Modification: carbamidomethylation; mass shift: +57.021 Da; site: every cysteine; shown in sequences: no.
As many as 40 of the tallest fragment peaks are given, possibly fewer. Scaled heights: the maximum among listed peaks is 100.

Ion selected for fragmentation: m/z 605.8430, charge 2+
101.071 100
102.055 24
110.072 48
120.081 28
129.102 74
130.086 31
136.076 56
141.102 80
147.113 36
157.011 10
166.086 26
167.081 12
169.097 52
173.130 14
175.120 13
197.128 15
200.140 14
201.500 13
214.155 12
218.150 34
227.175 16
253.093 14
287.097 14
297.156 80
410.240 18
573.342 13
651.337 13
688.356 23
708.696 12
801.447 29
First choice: PAQLIDGNALAK (high, 99%)
Precursor mass error: -0.2 ppm
Explained intensity: 67%
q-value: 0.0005
Organism: Cupriavidus necator
Fragment assignments:
mz,ion
101.07,imm. Q
129.10,y1-H2O+
130.09,y1-NH3+
141.10,a2+
147.11,y1+
169.10,b2+
200.14,y2-H2O+
218.15,y2+
227.18,LI internal
287.10,DGN internal
297.16,b3+
410.24,b4+
573.34,y6+
688.36,y7+
801.45,y8+

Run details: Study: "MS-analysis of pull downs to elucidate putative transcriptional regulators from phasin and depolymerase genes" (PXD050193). Sample species: Cupriavidus necator H16. Sample details: strain: Re2058/pCB113 (derived from H16); material: promoter pull-down eluate from crude protein extract; medium: mineral salts medium with canola oil and urea; treatment: promoter DNA pull-down. The protein sample was treated with trypsin for digestion. Source instrument: Q Exactive HF. Fragment m/z values are singly charged equivalents where a charge could be assigned, and as recorded otherwise.